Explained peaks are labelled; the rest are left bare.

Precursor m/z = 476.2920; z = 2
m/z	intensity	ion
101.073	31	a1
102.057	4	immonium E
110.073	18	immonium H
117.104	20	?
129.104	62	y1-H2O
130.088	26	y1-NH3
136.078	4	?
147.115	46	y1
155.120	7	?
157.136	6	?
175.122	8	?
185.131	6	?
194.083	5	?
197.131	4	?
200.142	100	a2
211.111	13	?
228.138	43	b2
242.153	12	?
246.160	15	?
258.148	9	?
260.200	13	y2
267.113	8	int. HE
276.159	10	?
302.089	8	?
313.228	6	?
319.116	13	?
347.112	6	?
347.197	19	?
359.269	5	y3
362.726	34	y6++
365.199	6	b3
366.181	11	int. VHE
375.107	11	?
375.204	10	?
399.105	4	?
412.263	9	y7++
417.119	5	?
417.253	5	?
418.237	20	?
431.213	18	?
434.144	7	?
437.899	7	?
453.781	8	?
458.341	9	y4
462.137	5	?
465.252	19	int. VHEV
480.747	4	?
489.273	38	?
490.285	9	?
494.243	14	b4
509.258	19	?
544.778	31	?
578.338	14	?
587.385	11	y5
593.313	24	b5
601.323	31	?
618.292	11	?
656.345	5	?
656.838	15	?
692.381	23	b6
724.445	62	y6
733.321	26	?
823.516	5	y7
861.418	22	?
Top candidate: [Carbamidomethyl]-AVHEVVLK
Est. probability: 0.90
Calculated mass: 950.5549 Da
Matched intensity: 54%
Backbone bonds with an ion: 7 of 7
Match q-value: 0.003
Taxon: Brochothrix thermosphacta
Order taken from the database: none

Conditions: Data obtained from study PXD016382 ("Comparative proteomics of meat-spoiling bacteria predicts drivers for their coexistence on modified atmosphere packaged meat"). Recorded for this sample: material: bacterial cells; medium: meat simulation medium; time: exponential growth phase. Digest: trypsin. Spectra were acquired by HCD fragmentation; the instrument was Q Exactive HF-X.